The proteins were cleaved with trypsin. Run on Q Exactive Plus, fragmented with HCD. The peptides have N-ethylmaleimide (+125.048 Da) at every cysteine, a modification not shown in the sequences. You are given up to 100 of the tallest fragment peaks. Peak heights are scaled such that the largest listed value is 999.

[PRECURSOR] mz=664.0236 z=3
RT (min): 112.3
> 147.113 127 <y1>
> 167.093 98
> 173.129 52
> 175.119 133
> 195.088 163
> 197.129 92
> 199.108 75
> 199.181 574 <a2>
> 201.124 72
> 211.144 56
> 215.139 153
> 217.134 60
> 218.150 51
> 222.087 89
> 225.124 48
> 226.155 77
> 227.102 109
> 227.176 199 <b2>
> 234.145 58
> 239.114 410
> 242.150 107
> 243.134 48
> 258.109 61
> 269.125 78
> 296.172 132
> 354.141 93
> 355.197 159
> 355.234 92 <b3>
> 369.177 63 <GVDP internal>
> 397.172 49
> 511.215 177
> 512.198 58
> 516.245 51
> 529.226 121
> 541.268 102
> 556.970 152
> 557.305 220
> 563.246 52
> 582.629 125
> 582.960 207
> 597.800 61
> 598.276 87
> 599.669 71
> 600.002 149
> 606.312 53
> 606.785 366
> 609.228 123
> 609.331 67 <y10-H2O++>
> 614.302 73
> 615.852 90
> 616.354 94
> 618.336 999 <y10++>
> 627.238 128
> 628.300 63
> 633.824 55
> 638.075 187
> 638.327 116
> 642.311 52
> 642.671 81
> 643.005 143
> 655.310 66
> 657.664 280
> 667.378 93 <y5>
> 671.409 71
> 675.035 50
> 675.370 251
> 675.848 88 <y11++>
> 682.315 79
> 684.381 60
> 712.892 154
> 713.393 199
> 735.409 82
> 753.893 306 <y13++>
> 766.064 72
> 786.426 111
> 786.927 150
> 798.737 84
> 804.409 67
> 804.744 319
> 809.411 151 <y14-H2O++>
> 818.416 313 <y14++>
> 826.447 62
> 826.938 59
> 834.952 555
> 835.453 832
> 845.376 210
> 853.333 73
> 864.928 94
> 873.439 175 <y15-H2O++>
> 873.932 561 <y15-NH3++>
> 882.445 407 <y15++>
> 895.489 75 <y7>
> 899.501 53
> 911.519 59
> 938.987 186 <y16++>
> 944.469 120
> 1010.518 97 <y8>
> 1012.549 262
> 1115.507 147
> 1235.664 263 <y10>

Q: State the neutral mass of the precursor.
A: 1989.049 Da, from (m/z − 1.00728) × 3.

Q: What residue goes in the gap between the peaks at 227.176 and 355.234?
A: The residue matching the gap of 128.058 is glutamine (Q), residue mass 128.059.

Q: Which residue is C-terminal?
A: Residue: lysine (K).

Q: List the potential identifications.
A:
* LLQEGVDPKDLDQYTKK 0.99

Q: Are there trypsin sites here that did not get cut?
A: 2 left uncut: after K9 and K16.

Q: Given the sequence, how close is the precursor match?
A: Error +3.6 ppm vs. calculated m/z 664.0212.

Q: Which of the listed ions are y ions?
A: y1, y5, y7, y8, y10, y11, y13, y14, y15 and y16.

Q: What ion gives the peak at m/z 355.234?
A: Ion b3 is the peak at m/z 355.234: the first 3 residues (LLQ), charge 1+.